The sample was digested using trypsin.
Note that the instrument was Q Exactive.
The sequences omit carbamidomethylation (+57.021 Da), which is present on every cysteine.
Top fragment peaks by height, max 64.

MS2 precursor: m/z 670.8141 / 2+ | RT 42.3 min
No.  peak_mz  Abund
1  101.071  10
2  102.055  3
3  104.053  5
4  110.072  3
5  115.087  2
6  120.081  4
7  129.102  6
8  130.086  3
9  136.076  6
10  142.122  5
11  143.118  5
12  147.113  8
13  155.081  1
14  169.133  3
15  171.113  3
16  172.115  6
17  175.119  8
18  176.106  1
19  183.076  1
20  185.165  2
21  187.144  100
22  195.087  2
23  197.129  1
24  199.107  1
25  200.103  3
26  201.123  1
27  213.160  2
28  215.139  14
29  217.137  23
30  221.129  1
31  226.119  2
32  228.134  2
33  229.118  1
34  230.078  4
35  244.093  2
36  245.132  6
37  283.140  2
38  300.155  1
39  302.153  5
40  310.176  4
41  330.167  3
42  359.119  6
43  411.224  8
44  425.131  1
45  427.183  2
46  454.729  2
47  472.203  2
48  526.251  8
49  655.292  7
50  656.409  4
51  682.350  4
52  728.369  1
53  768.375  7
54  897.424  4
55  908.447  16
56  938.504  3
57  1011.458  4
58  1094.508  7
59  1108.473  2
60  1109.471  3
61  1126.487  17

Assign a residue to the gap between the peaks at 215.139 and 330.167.
Delta = 115.028; match: aspartate (D) (residue mass 115.027).

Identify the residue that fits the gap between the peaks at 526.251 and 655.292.
A residue mass of 129.043, that of glutamate (E), matches the observed gap of 129.041.

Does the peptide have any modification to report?
Nope.

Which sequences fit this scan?
* TIDNELEDTYK | 99%

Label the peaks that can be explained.
| m/z | ion |
|---|---|
| 102.055 | imm. E |
| 129.102 | y(1)-H2O+ |
| 130.086 | y(1)-NH3+ |
| 136.076 | imm. Y |
| 147.113 | y(1)+ |
| 187.144 | a(2)+ |
| 197.129 | b(2)-H2O+ |
| 201.123 | internal ID-CO |
| 215.139 | b(2)+ |
| 229.118 | internal ID |
| 230.078 | internal DN |
| 244.093 | internal NE |
| 310.176 | y(2)+ |
| 330.167 | b(3)+ |
| 359.119 | internal DNE |
| 411.224 | y(3)+ |
| 427.183 | b(4)-NH3+ |
| 472.203 | internal IDNE |
| 526.251 | y(4)+ |
| 655.292 | y(5)+ |
| 768.375 | y(6)+ |
| 897.424 | y(7)+ |
| 1011.458 | y(8)+ |
| 1108.473 | y(9)-H2O+ |
| 1109.471 | y(9)-NH3+ |
| 1126.487 | y(9)+ |

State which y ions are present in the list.
y1, y2, y3, y4, y5, y6, y7, y8 and y9.

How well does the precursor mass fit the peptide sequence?
Compared with the calculated m/z (670.8144), the error amounts to -0.5 ppm.

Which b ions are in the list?
b2 and b3.

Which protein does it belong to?
C2 domain-containing protein (PANT1444_LOCUS6956, A0A7S0HGU0), residues 966 to 976; it is shared, with other genes numbering 1.